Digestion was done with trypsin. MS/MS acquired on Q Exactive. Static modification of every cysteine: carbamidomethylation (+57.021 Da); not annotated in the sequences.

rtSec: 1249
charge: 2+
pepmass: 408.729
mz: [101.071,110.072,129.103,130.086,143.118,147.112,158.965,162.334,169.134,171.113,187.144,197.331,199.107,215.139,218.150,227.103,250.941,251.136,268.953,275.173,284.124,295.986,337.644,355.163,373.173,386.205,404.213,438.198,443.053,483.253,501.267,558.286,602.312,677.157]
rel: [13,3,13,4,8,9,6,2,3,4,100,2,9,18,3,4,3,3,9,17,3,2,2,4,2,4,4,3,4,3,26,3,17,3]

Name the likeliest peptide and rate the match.
* TLTPEGAK | 99%

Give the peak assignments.
147.11 -> y1, 218.15 -> y2, 275.17 -> y3, 404.21 -> y4, 501.27 -> y5, 251.14 -> y5^2, 602.31 -> y6, 215.14 -> b2, 129.10 -> y1-H2O, 130.09 -> y1-NH3, 386.21 -> y4-H2O, 483.25 -> y5-H2O, 187.14 -> a2, 171.11 -> int(TP-CO), 199.11 -> int(TP), 227.10 -> int(PE), 284.12 -> int(PEG), 355.16 -> int(PEGA)

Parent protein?
Lipoprotein (HMPREF9195_01508, A0AA87NQS1, Treponema medium), residues 112 to 119.

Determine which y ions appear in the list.
y1, y2, y3, y4, y5 and y6.

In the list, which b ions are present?
b2.

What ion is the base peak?
m/z 187.144 is identified as a2, representing the first 2 residues (TL), charge 1+, minus CO.